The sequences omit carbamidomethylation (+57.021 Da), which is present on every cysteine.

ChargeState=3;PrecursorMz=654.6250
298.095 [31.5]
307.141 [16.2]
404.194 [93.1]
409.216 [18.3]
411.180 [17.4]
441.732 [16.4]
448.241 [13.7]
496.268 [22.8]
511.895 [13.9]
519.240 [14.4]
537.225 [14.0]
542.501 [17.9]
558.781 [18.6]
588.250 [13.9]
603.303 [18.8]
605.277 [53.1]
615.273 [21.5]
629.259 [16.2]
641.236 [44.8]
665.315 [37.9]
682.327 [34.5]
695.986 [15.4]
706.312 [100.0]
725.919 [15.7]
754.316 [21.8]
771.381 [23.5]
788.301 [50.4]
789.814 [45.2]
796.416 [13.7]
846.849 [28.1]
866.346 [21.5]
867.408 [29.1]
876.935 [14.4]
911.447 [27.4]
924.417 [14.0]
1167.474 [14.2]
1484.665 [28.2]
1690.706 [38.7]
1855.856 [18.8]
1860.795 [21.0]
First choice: TGLLCHIDDACTSNPCK, probability 98%
Mods: only the fixed ones | Chemical formula: C78H128N24O29S3 | Precursor error: +4.6 ppm | Intensity explained: 38% | Bond coverage: 8 of 16
Annotated peaks: y2 at 307.141, y3 at 404.194, internal LCH at 411.180, y5-NH3 at 588.250, y5 at 605.277, b6 at 682.327, y6 at 706.312, y7 at 866.346, y14 at 1690.706, y16 at 1860.795

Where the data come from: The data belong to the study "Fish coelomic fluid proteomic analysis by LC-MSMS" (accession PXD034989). For digestion, trypsin was used. Note that the instrument was timsTOF Pro.